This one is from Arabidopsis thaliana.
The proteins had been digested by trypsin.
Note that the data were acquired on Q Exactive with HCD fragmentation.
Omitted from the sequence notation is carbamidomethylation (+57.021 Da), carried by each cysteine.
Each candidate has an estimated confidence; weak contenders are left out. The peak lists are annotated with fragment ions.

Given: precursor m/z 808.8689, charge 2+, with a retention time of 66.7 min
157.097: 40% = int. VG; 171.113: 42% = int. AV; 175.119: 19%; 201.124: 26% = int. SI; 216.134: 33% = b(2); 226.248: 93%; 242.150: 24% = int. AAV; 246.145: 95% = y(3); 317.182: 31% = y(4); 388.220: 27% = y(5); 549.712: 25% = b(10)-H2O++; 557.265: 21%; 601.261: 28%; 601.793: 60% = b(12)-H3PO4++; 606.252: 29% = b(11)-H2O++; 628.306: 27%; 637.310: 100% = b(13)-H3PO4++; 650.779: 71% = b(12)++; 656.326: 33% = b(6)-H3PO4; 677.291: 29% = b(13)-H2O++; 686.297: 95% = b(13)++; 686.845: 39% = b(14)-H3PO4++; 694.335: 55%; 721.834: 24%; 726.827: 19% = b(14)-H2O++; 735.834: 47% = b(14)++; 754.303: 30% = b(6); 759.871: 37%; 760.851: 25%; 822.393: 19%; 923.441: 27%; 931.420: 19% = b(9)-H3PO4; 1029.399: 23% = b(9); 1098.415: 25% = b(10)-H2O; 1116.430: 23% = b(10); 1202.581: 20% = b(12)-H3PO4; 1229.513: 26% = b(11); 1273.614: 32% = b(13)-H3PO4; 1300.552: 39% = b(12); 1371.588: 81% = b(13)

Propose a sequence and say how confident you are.
SKS(+79.97)ELEGM(+15.99)ASIAAVGA
Confidence: 0.95
Also possible: n/a

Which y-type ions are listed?
y3, y4 and y5.

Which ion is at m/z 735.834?
You are looking at b(14)++ at m/z 735.834, which corresponds to the first 14 residues (SKSELEGMASIAAV), charge 2+.